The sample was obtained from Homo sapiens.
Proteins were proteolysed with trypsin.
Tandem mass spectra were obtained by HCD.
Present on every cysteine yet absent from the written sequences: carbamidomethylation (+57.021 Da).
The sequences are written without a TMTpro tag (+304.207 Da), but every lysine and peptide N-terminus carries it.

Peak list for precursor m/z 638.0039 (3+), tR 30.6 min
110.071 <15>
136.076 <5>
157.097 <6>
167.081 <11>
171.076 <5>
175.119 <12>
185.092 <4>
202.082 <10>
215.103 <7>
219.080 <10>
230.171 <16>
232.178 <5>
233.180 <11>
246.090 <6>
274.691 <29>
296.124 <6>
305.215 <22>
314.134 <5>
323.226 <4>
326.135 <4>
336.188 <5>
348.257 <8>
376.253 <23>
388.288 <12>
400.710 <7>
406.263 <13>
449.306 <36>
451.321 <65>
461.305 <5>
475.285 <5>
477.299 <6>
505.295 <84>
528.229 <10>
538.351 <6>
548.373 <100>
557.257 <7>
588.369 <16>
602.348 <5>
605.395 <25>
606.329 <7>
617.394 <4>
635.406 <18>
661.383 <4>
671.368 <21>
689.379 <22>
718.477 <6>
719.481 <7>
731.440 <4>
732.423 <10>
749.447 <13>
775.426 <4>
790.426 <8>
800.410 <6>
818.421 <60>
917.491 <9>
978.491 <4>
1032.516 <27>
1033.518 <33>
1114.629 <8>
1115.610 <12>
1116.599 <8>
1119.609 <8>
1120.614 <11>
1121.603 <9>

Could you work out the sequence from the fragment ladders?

For the precursor at m/z 638.0039 in charge state 3+, the neutral mass is 1910.990 Da.

Start at 19.018 (water plus a proton) and follow the y series from the C-terminus:
y1 451.321: +432.303 = K(+304.21)
y2 548.373: +97.052 = P
y3 635.406: +87.033 = S
y4 749.447: +114.041 = N
From: last y ion; to: whole peptide (MH+); difference: 1162.55 = a gap (residues unknown)

b ladder (N-terminus first), start = proton (1.007):
b1 376.253: +375.246 = A with the terminal +304.21
b2 505.295: +129.042 = E
b3 602.348: +97.053 = P
b4 689.379: +87.031 = S
b5 818.421: +129.042 = E
b6 917.491: +99.070 = V
b7 1032.516: +115.025 = D

Across the two ladders, b 1032.516 to the complement of y 749.447: 131.04 = M

Spectrum assigned to AEPSEVDMNSPK (calc. 1910.990 Da).

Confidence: 0.99
Assigned peaks:
y1	451.321
y2	548.373
y2++	274.691
y3	635.406
y4	749.447
b1	376.253
b2	505.295
b3	602.348
b4	689.379
b5	818.421
b6	917.491
b7	1032.516
y3-H2O	617.394
y4-H2O	731.440
y4-NH3	732.423
y6-NH3	978.491
b4-H2O	671.368
b5-H2O	800.410
a1	348.257
a2	477.299
a4	661.383
a5	790.426
int(PS-CO)	157.097
int(PS-H2O)	167.081
int(PS)	185.092
int(NS)	202.082
int(VD)	215.103
int(MN)	246.090
int(EPS-H2O)	296.124
int(EPS)	314.134
int(PSEVD)	528.229
cleaved tag	305.215
b7 13C	1033.518